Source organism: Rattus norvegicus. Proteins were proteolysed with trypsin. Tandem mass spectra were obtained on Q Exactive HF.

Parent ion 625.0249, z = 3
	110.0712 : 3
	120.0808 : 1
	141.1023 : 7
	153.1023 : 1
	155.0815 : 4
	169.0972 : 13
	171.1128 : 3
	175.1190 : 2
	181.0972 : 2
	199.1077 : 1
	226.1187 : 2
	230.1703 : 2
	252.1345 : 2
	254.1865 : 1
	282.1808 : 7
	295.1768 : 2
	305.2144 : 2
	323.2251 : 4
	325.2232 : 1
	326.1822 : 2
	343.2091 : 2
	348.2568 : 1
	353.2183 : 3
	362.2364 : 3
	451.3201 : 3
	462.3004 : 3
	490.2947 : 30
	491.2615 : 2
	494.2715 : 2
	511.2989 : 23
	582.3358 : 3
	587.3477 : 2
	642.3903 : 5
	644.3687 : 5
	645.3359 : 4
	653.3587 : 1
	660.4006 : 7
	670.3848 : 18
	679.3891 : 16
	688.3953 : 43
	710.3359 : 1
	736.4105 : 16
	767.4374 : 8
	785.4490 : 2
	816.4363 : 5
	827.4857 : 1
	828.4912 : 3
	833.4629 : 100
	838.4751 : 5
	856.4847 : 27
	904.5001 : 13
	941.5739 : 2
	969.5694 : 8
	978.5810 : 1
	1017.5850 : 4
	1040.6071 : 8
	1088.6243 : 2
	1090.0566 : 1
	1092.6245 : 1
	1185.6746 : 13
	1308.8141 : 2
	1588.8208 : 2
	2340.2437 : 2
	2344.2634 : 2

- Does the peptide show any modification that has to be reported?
  Yes. Modification list: a TMTpro tag on the N-terminus.

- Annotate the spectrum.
  175.12 y1; 343.21 y3; 511.30 y5; 582.34 y6; 679.39 y7; 736.41 y8; 833.46 y9; 904.50 y10; 1017.59 y11; 1088.62 y12; 1185.67 y13; 362.24 b1; 490.29 b2; 587.35 b3; 688.40 b4; 785.45 b5; 856.48 b6; 969.57 b7; 1040.61 b8; 326.18 y3-NH3; 494.27 y5-NH3; 816.44 y9-NH3; 670.38 b4-H2O; 767.44 b5-H2O; 838.48 b6-H2O; 462.30 a2; 660.40 a4; 828.49 a6; 941.57 a7; 141.10 internal PA-CO; 155.08 internal PG; 169.10 internal PA; 171.11 internal PT-CO; 181.10 internal PT-H2O; 199.11 internal PT; 226.12 internal QP; 252.13 internal PGP; 282.18 internal PAL; 353.22 internal PALA; 491.26 internal PGPAPA; 305.21 intact tag

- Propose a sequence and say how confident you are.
  (+304.21)-GQPTPALAPGPAPAPAR (very high)

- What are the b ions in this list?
  b1, b2, b3, b4, b5, b6, b7 and b8.

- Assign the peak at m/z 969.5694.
  That's b7 at m/z 969.5694, in other words the first 7 residues (GQPTPAL), charge 1+.